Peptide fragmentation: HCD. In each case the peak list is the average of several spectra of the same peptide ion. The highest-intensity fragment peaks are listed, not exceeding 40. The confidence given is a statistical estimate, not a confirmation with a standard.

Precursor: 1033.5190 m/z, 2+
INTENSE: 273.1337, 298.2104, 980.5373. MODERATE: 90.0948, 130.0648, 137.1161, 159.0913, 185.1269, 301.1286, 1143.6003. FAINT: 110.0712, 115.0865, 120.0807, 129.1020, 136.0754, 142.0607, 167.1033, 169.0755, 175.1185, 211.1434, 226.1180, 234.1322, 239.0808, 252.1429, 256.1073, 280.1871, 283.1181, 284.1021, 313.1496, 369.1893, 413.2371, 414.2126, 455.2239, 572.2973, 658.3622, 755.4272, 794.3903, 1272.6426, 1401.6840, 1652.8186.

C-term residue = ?
The residue is arginine (R).

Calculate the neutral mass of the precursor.
Using (m/z − 1.00728) × 2, the mass is 2065.023 Da.

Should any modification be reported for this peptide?
Yes, the peptide bears a heavy SILAC label on K5 and a heavy SILAC label on R17.

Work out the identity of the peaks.
imm(Y) (136.0754) | imm(W) (159.0913) | y1 (185.1269) | int(PQ) (226.1180) | int(DK[Label:13C(6)15N(2)]) (252.1429) | a2 (273.1337) | b2-H2O (283.1181) | b2-NH3 (284.1021) | y2 (298.2104) | b2 (301.1286) | int(PQS) (313.1496) | y3 (413.2371) | b3 (414.2126) | int(PQSAA) (455.2239) | y7 (755.4272) | b6 (794.3903) | y9 (980.5373) | y10 (1143.6003) | y11 (1272.6426) | y12 (1401.6840) | y14 (1652.8186)

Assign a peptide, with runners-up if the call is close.
NWIDK[Label:13C(6)15N(2)]EEYPQSAAIDLR[Label:13C(6)15N(4)] - 99%

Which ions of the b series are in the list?
b2, b3 and b6.

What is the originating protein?
Glutamate decarboxylase alpha (gadA, P69908), residues 83 to 99 (shared; other genes: 1).

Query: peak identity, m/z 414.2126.
Ion b3 is the peak at m/z 414.2126: the first 3 residues (NWI), charge 1+.